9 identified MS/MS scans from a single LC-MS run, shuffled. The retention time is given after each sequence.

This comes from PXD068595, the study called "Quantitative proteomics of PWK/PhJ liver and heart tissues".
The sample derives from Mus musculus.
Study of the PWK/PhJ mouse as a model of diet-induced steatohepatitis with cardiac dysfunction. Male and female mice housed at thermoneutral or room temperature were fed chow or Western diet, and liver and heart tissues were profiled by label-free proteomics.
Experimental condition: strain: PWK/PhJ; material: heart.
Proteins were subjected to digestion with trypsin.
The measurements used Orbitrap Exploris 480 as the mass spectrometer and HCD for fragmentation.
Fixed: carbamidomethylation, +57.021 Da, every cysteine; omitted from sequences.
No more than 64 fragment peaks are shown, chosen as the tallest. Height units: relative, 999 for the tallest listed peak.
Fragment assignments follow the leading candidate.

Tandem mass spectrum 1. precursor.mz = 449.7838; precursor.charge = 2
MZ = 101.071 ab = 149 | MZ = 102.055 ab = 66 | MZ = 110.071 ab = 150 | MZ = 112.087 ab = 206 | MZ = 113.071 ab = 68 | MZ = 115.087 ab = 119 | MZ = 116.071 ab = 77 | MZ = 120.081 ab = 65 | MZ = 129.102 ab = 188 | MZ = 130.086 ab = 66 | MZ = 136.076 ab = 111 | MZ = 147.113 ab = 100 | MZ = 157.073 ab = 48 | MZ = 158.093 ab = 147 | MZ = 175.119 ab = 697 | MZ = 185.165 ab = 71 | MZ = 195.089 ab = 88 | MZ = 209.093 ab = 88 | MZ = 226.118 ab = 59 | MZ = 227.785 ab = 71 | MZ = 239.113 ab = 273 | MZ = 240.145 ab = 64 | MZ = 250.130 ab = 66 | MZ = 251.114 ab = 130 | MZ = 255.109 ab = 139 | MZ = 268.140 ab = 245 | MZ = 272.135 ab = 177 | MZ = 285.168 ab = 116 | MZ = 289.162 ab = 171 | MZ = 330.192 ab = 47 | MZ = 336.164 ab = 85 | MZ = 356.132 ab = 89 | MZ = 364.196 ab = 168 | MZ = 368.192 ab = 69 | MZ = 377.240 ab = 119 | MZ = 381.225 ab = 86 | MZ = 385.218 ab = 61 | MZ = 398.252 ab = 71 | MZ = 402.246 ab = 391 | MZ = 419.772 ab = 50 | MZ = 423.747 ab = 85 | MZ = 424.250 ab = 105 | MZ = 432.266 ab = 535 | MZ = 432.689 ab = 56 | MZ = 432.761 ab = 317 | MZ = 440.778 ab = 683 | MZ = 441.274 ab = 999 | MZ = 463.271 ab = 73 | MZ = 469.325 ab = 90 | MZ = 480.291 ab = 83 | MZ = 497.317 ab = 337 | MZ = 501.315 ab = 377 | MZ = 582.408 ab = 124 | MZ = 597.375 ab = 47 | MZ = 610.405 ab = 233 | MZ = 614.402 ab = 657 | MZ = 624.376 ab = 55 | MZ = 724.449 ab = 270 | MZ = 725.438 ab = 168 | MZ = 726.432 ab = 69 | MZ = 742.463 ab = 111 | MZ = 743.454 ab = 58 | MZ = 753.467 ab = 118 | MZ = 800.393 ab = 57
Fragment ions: 175.12 is y1 +R, 289.16 is y2 +N, 402.25 is y3 +I, 501.32 is y4 +V, 614.40 is y5 +L, 285.17 is b2 +QR, 398.25 is b3 +L, 497.32 is b4 +V, 610.41 is b5 +I, 724.45 is b6 +N, 158.09 is y1-NH3, 272.14 is y2-NH3, 385.22 is y3-NH3, 597.38 is y5-NH3, 753.47 is y6-NH3, 377.24 is y6-NH3++, 268.14 is b2-NH3, 381.23 is b3-NH3, 480.29 is b4-NH3, 101.07 is a1, 469.33 is a4, 582.41 is a5, 440.78 is parent-H2O++, 441.27 is parent-NH3++, 112.09 is immonium R-NH3
Best hit: QRLVINR
Posterior probability: 99%
Next best: n/a
RT (min): 29.0

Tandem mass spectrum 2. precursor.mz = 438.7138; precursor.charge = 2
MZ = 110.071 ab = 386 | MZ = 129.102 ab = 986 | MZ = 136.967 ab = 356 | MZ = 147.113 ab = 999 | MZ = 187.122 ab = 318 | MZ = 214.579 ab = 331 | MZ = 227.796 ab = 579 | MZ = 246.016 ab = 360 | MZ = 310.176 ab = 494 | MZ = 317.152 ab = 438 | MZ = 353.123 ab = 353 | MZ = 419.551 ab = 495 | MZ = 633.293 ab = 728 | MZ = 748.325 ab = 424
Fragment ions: 147.11 is y1 +K, 310.18 is y2 +Y, 633.29 is y5 +HGE, 317.15 is y5++, 748.33 is y6 +D, 129.10 is y1-H2O, 110.07 is immonium H
Best hit: KDHGEYK
Posterior probability: 99%
Next best: n/a
RT (min): 15.6

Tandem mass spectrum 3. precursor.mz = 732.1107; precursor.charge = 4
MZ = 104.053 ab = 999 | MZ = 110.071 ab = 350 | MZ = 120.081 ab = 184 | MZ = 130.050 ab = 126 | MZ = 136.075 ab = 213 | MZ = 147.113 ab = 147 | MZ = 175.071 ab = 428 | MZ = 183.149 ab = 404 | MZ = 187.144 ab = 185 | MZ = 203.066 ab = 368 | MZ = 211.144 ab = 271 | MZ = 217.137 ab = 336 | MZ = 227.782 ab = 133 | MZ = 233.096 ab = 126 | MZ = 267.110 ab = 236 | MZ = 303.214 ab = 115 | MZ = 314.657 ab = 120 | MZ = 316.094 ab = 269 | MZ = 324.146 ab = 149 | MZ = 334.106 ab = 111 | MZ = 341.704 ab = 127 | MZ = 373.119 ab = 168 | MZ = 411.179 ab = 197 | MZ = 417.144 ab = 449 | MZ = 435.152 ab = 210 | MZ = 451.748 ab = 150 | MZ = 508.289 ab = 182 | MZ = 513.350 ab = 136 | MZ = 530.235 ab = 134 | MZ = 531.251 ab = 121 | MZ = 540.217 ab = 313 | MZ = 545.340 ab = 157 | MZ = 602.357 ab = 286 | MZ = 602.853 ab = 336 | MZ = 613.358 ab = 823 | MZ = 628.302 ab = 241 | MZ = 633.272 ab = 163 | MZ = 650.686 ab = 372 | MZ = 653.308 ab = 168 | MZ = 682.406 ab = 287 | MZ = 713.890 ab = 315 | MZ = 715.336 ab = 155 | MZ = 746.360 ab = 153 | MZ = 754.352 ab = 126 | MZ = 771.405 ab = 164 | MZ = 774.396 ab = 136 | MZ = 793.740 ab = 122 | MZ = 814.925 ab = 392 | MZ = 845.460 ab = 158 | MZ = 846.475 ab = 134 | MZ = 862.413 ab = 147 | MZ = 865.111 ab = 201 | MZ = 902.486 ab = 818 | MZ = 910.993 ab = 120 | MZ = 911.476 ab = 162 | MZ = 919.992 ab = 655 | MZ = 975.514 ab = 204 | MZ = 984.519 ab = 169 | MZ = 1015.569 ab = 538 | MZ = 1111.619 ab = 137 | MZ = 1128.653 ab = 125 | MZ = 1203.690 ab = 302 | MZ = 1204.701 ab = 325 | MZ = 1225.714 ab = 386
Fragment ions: 147.11 is y1 +K, 303.21 is y2 +R, 545.34 is y4 +IE, 682.41 is y5 +H, 341.70 is y5++, 845.46 is y6 +Y, 902.49 is y7 +G, 451.75 is y7++, 1015.57 is y8 +L, 508.29 is y8++, 1128.65 is y9 +I, 1225.71 is y10 +P, 613.36 is y10++, 713.89 is y13++ +GGS, 771.41 is y14++ +D, 814.93 is y15++ +S, 919.99 is y17++ +PL, 984.52 is y18++ +E, 203.07 is b2 +DS, 334.11 is b3 +M, 435.15 is b4 +T, 1111.62 is y9-NH3, 910.99 is y17-H2O++, 911.48 is y17-NH3++, 975.51 is y18-H2O++, 316.09 is b3-H2O, 417.14 is b4-H2O, 530.24 is b5-H2O, 175.07 is a2, 183.15 is PL-CO internal, 211.14 is PL internal, 233.10 is MT internal, 267.11 is HE internal, 324.15 is WH internal, 411.18 is SWH internal, 540.22 is SWHE internal, 104.05 is immonium M, 110.07 is immonium H, 136.08 is immonium Y
Best hit: DSMTISWHEPLSDGGSPILGYHIERK
Posterior probability: 99%
Next best: n/a
RT (min): 54.8

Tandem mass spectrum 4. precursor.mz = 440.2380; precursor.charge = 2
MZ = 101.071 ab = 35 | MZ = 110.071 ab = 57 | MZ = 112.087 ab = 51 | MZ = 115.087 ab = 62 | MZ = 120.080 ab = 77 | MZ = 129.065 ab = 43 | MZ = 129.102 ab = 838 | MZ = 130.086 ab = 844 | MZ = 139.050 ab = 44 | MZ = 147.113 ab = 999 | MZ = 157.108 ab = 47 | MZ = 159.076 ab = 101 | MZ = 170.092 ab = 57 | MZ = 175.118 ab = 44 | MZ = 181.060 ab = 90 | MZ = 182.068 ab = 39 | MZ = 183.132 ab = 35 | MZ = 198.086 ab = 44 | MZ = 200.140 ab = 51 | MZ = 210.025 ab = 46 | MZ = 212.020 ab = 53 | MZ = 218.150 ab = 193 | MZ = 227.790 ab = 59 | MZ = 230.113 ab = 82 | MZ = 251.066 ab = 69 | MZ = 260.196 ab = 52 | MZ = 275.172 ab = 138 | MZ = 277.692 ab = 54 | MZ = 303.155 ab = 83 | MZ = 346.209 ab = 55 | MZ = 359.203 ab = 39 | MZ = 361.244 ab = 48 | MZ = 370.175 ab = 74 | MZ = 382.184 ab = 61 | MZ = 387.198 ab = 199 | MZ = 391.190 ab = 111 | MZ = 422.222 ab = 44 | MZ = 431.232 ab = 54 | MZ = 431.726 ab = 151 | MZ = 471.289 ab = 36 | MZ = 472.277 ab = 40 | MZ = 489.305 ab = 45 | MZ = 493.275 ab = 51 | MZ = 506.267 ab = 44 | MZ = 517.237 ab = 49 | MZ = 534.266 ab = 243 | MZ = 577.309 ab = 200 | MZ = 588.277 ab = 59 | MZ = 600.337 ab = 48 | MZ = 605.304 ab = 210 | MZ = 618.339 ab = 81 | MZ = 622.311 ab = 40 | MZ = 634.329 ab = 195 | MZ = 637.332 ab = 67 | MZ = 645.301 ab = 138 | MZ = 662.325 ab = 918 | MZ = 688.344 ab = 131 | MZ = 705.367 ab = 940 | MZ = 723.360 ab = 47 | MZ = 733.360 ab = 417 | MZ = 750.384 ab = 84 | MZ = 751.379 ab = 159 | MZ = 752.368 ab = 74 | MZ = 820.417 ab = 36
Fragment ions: 147.11 is y1 +K, 218.15 is y2 +A, 275.17 is y3 +G, 346.21 is y4 +A, 493.28 is y5 +F, 723.36 is y7 +TE, 387.20 is b3 +RTE, 534.27 is b4 +F, 605.30 is b5 +A, 303.16 is b5++, 662.33 is b6 +G, 733.36 is b7 +A, 129.10 is y1-H2O, 130.09 is y1-NH3, 200.14 is y2-H2O, 370.18 is b3-NH3, 517.24 is b4-NH3, 588.28 is b5-NH3, 645.30 is b6-NH3, 359.20 is a3, 506.27 is a4, 577.31 is a5, 634.33 is a6, 705.37 is a7, 431.23 is parent-H2O++, 431.73 is parent-NH3++, 101.07 is AG-CO internal, 129.07 is AG internal, 112.09 is immonium R-NH3, 120.08 is immonium F
Best hit: RTEFAGAK
Posterior probability: 99%
Next best: n/a
RT (min): 22.4

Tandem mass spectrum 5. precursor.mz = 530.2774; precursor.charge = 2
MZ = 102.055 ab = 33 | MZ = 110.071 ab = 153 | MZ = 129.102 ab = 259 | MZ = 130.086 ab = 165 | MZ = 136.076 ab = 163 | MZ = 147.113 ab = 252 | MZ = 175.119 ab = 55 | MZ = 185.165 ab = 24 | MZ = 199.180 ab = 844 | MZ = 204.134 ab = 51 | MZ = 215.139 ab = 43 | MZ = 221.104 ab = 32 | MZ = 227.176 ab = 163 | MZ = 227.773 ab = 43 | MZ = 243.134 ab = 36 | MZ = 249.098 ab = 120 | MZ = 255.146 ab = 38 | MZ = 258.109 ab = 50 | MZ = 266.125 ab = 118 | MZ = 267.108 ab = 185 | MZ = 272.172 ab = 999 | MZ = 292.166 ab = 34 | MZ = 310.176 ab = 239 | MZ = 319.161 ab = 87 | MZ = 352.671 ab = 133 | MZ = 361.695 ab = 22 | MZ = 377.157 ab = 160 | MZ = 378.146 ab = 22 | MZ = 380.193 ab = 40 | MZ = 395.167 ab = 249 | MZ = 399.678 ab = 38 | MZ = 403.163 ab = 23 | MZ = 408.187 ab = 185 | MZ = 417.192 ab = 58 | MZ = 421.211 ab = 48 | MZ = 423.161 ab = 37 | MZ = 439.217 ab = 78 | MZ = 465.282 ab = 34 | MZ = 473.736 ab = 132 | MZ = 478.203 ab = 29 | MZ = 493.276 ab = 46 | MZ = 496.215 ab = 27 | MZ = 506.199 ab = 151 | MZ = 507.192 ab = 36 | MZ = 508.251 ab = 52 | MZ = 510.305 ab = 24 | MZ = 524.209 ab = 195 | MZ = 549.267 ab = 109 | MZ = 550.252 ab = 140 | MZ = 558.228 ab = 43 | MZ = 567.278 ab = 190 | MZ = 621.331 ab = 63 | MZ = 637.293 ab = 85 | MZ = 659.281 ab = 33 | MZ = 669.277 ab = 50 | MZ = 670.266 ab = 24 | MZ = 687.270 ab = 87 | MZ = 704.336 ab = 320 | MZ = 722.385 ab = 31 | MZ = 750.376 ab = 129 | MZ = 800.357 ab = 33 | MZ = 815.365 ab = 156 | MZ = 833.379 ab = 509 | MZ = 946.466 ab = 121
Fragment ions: 147.11 is y1 +K, 310.18 is y2 +Y, 439.22 is y3 +E, 567.28 is y4 +Q, 704.34 is y5 +H, 352.67 is y5++, 833.38 is y6 +E, 417.19 is y6++, 946.47 is y7 +I, 473.74 is y7++, 227.18 is b2 +LI, 493.28 is b4 +EH, 621.33 is b5 +Q, 750.38 is b6 +E, 129.10 is y1-H2O, 130.09 is y1-NH3, 292.17 is y2-H2O, 421.21 is y3-H2O, 549.27 is y4-H2O, 550.25 is y4-NH3, 815.37 is y6-H2O, 408.19 is y6-H2O++, 199.18 is a2, 465.28 is a4, 722.39 is a6, 215.14 is IE-CO internal, 243.13 is IE internal, 249.10 is EH-H2O internal, 258.11 is QE internal, 266.13 is HQ internal, 267.11 is EH internal, 377.16 is EHQ-H2O internal, 380.19 is IEH internal, 395.17 is EHQ internal, 508.25 is IEHQ internal, 524.21 is EHQE internal, 558.23 is HQEY internal, 102.06 is immonium E, 110.07 is immonium H, 136.08 is immonium Y
Best hit: LIEHQEYK
Posterior probability: 99%
Next best: n/a
RT (min): 25.3

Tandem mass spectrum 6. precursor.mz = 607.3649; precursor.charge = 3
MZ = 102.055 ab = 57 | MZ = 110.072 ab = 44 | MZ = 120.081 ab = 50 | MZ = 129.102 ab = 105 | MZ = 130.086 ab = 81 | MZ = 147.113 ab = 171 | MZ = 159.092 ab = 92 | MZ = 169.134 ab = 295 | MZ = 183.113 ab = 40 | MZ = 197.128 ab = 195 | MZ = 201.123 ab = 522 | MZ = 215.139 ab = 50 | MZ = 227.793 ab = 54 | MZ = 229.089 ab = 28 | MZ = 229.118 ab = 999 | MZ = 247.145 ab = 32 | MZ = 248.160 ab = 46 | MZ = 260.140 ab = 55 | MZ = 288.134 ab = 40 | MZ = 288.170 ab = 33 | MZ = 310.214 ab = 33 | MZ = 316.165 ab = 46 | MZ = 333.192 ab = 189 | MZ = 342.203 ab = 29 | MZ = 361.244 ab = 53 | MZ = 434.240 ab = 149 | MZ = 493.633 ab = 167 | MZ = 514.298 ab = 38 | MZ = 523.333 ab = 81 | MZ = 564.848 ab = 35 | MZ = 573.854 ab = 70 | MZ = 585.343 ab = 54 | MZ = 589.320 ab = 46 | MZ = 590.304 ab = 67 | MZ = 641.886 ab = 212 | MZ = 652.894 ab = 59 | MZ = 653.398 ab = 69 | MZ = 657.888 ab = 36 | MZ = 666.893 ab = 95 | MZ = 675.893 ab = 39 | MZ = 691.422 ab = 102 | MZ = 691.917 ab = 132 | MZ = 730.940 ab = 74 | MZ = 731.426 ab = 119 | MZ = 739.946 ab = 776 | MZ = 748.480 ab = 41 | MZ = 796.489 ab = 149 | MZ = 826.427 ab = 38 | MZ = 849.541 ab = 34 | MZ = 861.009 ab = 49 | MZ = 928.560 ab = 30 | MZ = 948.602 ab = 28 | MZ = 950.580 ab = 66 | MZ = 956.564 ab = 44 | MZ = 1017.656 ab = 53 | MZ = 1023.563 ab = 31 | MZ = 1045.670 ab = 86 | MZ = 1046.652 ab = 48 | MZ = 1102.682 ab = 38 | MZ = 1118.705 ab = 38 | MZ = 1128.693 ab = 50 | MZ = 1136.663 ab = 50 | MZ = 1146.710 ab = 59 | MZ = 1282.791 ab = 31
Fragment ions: 147.11 is y1 +K, 333.19 is y2 +W, 434.24 is y3 +T, 956.56 is y8, 585.34 is y10++ +GR, 641.89 is y11++ +L, 691.42 is y12++ +V, 739.95 is y13++ +P, 493.63 is y13+++, 796.49 is y14++ +I, 861.01 is y15++ +E, 229.12 is b2 +VE, 342.20 is b3 +I, 129.10 is y1-H2O, 130.09 is y1-NH3, 316.17 is y2-NH3, 730.94 is y13-H2O++, 731.43 is y13-NH3++, 201.12 is a2, 169.13 is PV-CO internal, 197.13 is PV internal, 260.14 is TW-CO internal, 288.13 is TW internal, 310.21 is IPV internal, 523.33 is PVLGR internal, 102.06 is immonium E, 159.09 is immonium W, 691.92 is y12++ 13C
Best hit: VEIPVLGRPKPTVTWK
Posterior probability: 99%
Next best: n/a
RT (min): 49.7

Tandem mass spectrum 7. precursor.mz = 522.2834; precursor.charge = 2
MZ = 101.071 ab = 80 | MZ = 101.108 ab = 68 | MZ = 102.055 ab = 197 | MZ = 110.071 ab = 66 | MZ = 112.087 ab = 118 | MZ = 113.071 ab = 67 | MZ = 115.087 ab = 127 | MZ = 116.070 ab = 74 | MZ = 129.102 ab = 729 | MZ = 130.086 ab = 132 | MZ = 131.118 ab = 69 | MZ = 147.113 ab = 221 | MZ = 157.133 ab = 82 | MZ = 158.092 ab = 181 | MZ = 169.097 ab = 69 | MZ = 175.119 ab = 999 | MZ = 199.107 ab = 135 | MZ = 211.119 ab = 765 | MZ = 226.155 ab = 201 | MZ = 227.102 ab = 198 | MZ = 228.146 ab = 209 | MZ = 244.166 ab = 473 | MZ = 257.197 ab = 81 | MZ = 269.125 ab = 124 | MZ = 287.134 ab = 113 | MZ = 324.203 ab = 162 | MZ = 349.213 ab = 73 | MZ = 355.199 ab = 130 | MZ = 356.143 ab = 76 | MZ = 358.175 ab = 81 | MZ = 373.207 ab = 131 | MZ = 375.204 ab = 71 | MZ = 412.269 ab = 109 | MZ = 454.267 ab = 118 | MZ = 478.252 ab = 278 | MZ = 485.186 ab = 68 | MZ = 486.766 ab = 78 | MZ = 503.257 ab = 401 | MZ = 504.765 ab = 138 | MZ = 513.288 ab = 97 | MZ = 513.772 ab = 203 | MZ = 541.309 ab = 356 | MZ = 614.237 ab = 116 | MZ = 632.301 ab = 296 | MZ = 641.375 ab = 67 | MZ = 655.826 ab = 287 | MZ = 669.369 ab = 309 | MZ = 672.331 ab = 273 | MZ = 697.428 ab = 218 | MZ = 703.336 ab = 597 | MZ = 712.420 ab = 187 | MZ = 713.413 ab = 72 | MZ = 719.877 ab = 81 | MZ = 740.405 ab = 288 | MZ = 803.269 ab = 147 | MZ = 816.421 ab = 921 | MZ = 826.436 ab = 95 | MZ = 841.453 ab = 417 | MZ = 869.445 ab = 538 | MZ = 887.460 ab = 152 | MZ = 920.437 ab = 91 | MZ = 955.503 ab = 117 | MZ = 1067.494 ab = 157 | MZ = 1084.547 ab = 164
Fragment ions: 175.12 is y1 +R, 375.20 is y3 +AE, 503.26 is y4 +Q, 632.30 is y5 +E, 703.34 is y6 +A, 816.42 is y7 +L, 486.77 is y8++ +R, 228.15 is b2 +AR, 412.27 is b4 +LA, 541.31 is b5 +E, 669.37 is b6 +Q, 740.41 is b7 +A, 869.45 is b8 +E, 158.09 is y1-NH3, 287.13 is y2-NH3, 358.18 is y3-NH3, 955.50 is y8-NH3, 478.25 is y8-NH3++, 211.12 is b2-NH3, 324.20 is b3-NH3, 641.38 is a6, 841.45 is a8, 513.77 is parent-NH3++, 101.07 is immonium Q, 102.06 is immonium E, 112.09 is immonium R-NH3
Best hit: ARLAEQAER
Posterior probability: 99%
Next best: n/a
RT (min): 22.4

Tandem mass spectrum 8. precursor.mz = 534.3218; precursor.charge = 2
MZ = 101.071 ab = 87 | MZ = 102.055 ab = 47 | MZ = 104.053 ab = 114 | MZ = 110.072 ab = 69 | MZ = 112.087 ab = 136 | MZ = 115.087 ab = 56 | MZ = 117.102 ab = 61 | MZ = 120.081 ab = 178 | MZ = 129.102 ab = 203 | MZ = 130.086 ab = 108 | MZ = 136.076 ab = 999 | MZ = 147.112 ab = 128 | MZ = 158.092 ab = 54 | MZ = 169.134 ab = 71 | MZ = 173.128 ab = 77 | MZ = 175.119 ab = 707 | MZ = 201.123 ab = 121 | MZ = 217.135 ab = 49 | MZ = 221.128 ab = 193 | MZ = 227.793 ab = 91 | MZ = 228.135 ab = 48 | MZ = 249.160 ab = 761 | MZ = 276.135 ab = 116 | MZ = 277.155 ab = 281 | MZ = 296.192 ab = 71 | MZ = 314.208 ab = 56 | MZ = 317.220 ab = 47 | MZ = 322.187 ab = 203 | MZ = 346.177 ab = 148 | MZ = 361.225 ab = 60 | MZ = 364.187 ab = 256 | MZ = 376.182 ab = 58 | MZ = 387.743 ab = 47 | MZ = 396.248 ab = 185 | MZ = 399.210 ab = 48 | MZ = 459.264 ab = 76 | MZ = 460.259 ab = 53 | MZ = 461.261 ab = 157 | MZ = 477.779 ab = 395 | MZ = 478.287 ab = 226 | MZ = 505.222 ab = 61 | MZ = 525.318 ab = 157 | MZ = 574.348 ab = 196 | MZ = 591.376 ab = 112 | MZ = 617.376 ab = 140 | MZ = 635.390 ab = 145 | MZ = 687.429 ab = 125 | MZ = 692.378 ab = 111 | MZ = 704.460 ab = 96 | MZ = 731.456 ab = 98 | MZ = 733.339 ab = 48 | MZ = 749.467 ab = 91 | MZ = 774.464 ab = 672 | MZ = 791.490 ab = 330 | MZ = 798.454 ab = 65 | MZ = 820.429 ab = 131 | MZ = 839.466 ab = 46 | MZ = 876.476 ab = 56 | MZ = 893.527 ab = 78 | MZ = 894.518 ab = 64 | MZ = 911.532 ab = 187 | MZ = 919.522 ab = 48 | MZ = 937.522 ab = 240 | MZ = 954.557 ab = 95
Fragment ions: 175.12 is y1 +R, 478.29 is y3 +FR, 591.38 is y4 +L, 296.19 is y4++, 704.46 is y5 +L, 791.49 is y6 +S, 396.25 is y6++, 954.56 is y7 +Y, 477.78 is y7++, 277.16 is b2 +LY, 364.19 is b3 +S, 893.53 is b7, 158.09 is y1-NH3, 461.26 is y3-NH3, 574.35 is y4-NH3, 687.43 is y5-NH3, 774.46 is y6-NH3, 937.52 is y7-NH3, 346.18 is b3-H2O, 459.26 is b4-H2O, 249.16 is a2, 525.32 is parent-H2O++, 173.13 is SL-CO internal, 201.12 is SL internal, 314.21 is SLL internal, 112.09 is immonium R-NH3, 120.08 is immonium F, 136.08 is immonium Y
Best hit: LYSLLFRR
Posterior probability: 99%
Next best: n/a
RT (min): 49.1

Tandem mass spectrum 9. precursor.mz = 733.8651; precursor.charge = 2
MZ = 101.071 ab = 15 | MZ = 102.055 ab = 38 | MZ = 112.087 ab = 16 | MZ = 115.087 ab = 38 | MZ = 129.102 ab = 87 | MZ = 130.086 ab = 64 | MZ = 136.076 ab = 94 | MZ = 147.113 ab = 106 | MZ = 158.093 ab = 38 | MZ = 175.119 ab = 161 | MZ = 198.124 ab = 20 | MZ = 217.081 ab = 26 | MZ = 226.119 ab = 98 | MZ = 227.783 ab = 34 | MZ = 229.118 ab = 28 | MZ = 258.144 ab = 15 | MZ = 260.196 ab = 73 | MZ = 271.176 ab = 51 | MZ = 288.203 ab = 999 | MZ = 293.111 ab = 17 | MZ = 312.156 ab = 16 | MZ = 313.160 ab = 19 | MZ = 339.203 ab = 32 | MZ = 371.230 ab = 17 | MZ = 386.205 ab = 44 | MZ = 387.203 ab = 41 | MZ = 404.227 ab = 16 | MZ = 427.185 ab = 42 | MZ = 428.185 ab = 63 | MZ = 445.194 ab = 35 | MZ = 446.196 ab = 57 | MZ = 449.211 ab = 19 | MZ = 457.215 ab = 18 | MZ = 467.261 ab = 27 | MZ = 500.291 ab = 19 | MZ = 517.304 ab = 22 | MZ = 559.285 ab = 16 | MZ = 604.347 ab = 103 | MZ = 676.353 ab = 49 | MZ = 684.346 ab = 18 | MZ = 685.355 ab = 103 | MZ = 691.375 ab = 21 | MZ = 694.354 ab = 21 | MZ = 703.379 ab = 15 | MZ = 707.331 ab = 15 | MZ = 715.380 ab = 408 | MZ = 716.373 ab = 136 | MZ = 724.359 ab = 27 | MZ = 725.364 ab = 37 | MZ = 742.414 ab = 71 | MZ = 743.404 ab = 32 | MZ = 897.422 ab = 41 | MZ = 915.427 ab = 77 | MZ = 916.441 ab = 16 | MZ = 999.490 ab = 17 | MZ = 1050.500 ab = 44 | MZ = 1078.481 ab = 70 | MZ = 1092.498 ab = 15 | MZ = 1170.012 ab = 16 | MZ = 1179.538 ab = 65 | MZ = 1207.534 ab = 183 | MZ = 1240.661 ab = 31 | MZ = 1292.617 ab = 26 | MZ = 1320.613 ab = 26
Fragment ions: 147.11 is y1 +K, 260.20 is y2 +L, 897.42 is y8, 449.21 is y8++, 676.35 is y12++, 457.22 is b4, 684.35 is b6 +LN, 915.43 is b9 +SGS, 1078.48 is b10 +Y, 1207.53 is b11 +E, 1320.61 is b12 +L, 129.10 is y1-H2O, 130.09 is y1-NH3, 371.23 is y3-H2O, 1050.50 is a10, 1179.54 is a11, 1292.62 is a12, 102.06 is immonium E, 112.09 is immonium R-NH3, 136.08 is immonium Y
Best hit: DANRLNSGSYELK
Posterior probability: 99%
Next best: n/a
RT (min): 36.1